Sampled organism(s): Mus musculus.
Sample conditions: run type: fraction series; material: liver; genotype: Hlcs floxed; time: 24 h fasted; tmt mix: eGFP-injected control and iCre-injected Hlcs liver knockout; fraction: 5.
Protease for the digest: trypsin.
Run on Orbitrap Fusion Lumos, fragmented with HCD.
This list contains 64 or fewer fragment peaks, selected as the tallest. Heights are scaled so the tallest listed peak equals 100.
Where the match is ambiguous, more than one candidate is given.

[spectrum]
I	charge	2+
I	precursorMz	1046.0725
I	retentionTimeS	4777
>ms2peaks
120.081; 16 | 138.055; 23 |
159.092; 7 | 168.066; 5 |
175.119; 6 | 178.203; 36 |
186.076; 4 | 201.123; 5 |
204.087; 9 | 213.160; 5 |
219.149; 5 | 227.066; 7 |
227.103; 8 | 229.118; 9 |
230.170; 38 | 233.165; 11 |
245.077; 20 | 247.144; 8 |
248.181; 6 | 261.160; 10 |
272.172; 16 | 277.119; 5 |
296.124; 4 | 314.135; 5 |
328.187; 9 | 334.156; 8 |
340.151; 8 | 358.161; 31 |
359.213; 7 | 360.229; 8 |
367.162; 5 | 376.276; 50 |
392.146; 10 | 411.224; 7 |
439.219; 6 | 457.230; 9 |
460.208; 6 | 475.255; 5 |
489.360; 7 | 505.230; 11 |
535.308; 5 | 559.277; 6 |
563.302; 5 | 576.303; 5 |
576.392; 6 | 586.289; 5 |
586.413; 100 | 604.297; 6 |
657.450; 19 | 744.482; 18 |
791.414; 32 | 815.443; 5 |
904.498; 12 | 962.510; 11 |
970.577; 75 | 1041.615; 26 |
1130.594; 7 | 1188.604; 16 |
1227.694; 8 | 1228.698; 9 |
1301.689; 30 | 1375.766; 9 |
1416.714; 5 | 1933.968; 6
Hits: {"EDLVFIFWAPESAPLK(+229.16)": "near certain"}
Mass error: +0.6 ppm | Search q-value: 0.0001 | Protein: Cofilin-2 (Cfl2, P45591) | Protein positions: 97-112 | Protein's organism: Mus musculus | Precursor neutral mass: 2090.130 Da | Residues whose order the peaks leave open: E1-D2, I6-F7, P10-E11
Assignments: 120.081 immonium F, 159.092 immonium W, 201.123 int DL-28, 213.160 int LV, 219.149 int VF-28, 227.066 b2-18, 227.103 int PE, 229.118 int DL, 230.170 tag ion, 233.165 int FI-28, 245.077 b2, 247.144 int VF, 261.160 int FI, 296.124 int PES-18, 314.135 int PES, 328.187 int DLV, 334.156 int FW, 340.151 b3-18, 358.161 b3, 360.229 int LVF, 376.276 y1, 439.219 b4-18, 457.230 b4, 475.255 int DLVF, 489.360 y2, 576.303 a5, 586.289 b5-18, 586.413 y3, 604.297 b5, 657.450 y4, 744.482 y5, 970.577 y7, 1041.615 y8, 1227.694 y9, 1228.698 y9 isotope